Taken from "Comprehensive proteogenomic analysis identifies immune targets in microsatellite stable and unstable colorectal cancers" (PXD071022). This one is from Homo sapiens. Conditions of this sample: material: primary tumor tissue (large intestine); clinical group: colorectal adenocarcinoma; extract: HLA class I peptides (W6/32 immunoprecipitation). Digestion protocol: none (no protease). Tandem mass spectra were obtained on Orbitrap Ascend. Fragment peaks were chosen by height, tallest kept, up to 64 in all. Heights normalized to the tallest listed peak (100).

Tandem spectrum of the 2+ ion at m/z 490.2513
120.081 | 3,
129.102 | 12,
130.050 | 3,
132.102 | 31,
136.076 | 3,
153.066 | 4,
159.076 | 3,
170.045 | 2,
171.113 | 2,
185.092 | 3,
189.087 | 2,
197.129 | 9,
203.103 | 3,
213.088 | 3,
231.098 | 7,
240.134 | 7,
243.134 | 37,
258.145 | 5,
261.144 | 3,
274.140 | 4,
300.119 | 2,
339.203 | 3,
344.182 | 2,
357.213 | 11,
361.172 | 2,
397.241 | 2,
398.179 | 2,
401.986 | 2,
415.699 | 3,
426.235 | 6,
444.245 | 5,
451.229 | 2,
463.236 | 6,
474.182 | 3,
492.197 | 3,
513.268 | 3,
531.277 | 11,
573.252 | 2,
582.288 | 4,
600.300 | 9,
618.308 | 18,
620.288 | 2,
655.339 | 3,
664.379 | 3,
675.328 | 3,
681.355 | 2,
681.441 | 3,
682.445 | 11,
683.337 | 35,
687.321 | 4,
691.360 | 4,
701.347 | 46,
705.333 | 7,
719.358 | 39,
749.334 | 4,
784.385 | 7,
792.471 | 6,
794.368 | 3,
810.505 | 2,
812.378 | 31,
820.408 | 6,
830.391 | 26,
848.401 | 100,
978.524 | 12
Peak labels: y(1) +L (132.102) | y(2) +E (261.144) | b(2) +KE (258.145) | b(3) +V (357.213) | b(4) +S (444.245) | b(5) +S (531.277) | b(6) +S (618.308) | b(7) +T (719.358) | b(8) +E (848.401) | y(2)-H2O (243.134) | y(3)-H2O (344.182) | b(2)-H2O (240.134) | b(3)-H2O (339.203) | b(4)-H2O (426.235) | b(5)-H2O (513.268) | b(6)-H2O (600.300) | b(7)-H2O (701.347) | b(8)-H2O (830.391) | b(8)-H2O²⁺ (415.699) | a(7) (691.360) | a(8) (820.408) | int ST (189.087) | int TE-CO (203.103) | int TE-H2O (213.088) | int TE (231.098) | int VSS (274.140) | int VSSS (361.172)
Matches:
* KEVSSSTEL [very strong]
Calculated mass: 978.4870 Da | Precursor error: +1.1 ppm | Share of listed intensity explained: 65% | Backbone bonds with an ion: 7 of 8 | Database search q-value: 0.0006